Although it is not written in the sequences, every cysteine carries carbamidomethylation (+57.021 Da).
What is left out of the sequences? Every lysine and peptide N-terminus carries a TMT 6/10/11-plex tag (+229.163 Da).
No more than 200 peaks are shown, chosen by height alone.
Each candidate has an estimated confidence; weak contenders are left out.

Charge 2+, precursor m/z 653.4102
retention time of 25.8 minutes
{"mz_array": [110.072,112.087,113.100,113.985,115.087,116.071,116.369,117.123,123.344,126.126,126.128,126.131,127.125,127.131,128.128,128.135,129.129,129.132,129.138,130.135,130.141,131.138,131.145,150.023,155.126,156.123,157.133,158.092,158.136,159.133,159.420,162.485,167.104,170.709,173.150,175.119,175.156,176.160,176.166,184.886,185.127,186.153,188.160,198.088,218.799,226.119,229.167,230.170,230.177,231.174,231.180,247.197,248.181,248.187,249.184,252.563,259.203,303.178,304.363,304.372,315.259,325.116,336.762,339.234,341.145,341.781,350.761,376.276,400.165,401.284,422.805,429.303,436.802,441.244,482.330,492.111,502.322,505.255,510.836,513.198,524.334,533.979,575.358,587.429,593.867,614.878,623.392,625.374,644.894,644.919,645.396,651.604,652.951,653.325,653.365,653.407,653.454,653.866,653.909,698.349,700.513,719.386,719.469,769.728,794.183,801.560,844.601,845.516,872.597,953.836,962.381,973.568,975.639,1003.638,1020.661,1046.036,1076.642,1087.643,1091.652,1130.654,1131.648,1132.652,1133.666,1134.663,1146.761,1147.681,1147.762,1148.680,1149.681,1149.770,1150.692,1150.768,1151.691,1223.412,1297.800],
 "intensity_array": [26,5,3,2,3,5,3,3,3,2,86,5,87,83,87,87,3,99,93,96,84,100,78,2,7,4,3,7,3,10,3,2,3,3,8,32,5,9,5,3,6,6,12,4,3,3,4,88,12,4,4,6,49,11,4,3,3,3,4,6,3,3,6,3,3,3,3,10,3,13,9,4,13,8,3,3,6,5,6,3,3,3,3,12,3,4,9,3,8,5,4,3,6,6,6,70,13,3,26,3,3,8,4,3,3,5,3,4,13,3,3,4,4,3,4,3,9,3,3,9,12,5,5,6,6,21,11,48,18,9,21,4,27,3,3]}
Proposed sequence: KLTAMQR
Match probability: 0.98
PTMs: only the fixed ones | Chemical formula: C51[13C]8H106N14[15N]2O14S | Error: +4.2 ppm | Bonds covered: 6 of 6 | Precursor neutral mass: 1304.806 Da
Peak assignments:
  112.087 imm. R-NH3
  126.126 reporter
  126.128 reporter
  126.131 reporter
  127.125 reporter
  127.131 reporter
  128.128 reporter
  128.135 reporter
  129.129 reporter
  129.132 reporter
  129.138 reporter
  130.135 reporter
  130.141 reporter
  131.138 reporter
  131.145 reporter
  158.092 y1-NH3
  175.119 y1
  230.170 tag ion
  231.174 tag ion+i
  303.178 y2
  436.802 b4(2+)
  502.322 b5(2+)
  505.255 y4
  587.429 b1
  644.894 precursor-NH3(2+)
  645.396 precursor-NH3(2+)+i
  653.407 precursor(2+)
  653.909 precursor(2+)+i
  700.513 b2
  719.386 y6
  801.560 b3
  844.601 a4
  872.597 b4
  975.639 a5
  1003.638 b5

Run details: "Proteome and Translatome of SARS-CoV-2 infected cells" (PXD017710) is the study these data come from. The analysed material came from Homo sapiens. Recorded for this sample: run type: fraction series; material: cells; fraction: 8. Digestion enzyme: trypsin. Mass spectrometer: Q Exactive HF. Fragmentation method: HCD.